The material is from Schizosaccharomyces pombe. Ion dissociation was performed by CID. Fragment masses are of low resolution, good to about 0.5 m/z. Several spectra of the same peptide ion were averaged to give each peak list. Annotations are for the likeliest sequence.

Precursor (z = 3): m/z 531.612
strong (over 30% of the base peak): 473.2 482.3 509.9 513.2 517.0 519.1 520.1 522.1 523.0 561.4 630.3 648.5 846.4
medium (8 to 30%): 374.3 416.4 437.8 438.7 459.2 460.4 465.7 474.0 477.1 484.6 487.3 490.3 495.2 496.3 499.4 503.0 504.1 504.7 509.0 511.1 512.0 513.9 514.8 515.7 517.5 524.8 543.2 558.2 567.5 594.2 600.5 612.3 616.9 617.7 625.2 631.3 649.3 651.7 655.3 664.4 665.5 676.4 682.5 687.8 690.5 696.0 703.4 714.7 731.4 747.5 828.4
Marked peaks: 374.3 (y7++), 438.7 (y8++), 473.2 (b9++), 482.3 (y9++), 490.3 (y4), 517.0 (b10++), 561.4 (y5), 567.5 (y11++), 616.9 (y12++ or b12++), 630.3 (b6), 631.3 (b6 M+1), 648.5 (y6), 747.5 (y7), 846.4 (b8)
Interpretation: ISC(cam)VGLSEVSAETIK
Certainty: 99%
Mods: carbamidomethylation on C3
Formula: C67H117N17O25S
Backbone bonds with an ion: 7 of 14
Protein: Pyridoxal reductase (plr1, O14295)
Position in protein: 147-161